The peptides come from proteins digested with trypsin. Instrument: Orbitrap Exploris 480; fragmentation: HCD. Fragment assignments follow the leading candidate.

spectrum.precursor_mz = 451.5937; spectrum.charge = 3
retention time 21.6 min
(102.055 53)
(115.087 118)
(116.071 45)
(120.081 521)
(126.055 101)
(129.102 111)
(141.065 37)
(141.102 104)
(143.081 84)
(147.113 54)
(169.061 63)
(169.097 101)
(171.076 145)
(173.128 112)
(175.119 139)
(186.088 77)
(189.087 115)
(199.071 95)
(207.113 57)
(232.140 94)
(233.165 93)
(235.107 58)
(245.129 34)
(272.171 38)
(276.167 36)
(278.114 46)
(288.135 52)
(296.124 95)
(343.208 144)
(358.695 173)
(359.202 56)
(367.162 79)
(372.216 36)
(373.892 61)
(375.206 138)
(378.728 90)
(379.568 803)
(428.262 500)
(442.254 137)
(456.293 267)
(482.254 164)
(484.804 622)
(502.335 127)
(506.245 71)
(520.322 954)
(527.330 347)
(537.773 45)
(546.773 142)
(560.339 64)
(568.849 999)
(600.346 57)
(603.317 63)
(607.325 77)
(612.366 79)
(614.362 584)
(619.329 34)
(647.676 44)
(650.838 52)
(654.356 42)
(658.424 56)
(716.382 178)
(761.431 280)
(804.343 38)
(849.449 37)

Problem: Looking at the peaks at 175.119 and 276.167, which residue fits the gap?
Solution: Between the peaks lies a gap of 101.048, matching threonine (T), for which the residue mass is 101.048.

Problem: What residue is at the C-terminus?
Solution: Arginine, written R.

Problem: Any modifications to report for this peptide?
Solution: No, none.

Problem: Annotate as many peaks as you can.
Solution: 175.12 y1+ | 276.17 y2+ | 600.35 y5+ | 378.73 y6++ | 428.26 y7++ | 484.80 y8++ | 520.32 y9++ | 568.85 y10++ | 379.57 y10+++ | 612.37 y11++ | 560.34 y10-NH3++ | 199.07 b2-H2O+ | 296.12 b3-H2O+ | 367.16 b4-H2O+ | 102.06 a1+ | 189.09 a2+

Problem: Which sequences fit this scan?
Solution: ESPAIVRNPLTR (confidence 0.99)
Probable co-eluting peptide: AAFSAIAPR (2+, m/z 452.26): 143.08 b2+ | 272.17 y2+ | 343.21 y3+ | 456.29 y4+ | 527.33 y5+ | 614.36 y6+ | 761.43 y7+